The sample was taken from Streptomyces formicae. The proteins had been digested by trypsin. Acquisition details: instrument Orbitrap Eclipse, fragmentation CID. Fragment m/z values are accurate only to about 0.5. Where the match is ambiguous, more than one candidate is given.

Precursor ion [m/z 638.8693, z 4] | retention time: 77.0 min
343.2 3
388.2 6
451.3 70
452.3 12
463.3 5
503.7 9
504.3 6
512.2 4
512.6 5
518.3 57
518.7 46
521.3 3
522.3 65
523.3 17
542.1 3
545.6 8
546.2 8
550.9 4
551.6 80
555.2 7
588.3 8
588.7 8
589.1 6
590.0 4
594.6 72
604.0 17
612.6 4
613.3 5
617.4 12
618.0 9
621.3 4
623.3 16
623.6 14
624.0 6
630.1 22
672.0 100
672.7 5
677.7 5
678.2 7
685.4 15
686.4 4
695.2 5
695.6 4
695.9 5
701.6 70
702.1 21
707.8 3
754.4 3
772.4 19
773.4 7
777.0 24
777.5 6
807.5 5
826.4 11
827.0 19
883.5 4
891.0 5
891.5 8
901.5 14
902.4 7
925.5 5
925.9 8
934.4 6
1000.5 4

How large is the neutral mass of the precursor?
With 1.00728 as the proton mass, (m/z − 1.00728) × 4 = 2551.448 Da.

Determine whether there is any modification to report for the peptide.
Yes, it is modified: a TMTpro tag on the N-terminus, carbamidomethylation on C3, a TMTpro tag on K8 and a TMTpro tag on K14.

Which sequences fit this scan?
1) [TMTpro]-LLC[Carbamidomethyl]VDTNK[TMTpro]VESYAK[TMTpro] (0.99)

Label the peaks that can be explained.
451.3 y1; 522.3 y2; 685.4 y3; 772.4 y4; 901.5 y5; 1000.5 y6; 777.0 b8++; 826.4 b9++; 891.0 b10++; 754.4 y4-H2O; 883.5 y5-H2O; 452.3 y1 iso1; 523.3 y2 iso1; 686.4 y3 iso1; 773.4 y4 iso1; 902.4 y5 iso1

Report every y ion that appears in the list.
y1, y2, y3, y4, y5 and y6.

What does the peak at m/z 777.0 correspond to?
The peak at m/z 777.0 comes from b8++, that is, the first 8 residues (LLCVDTNK), charge 2+.

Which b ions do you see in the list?
b8, b9 and b10.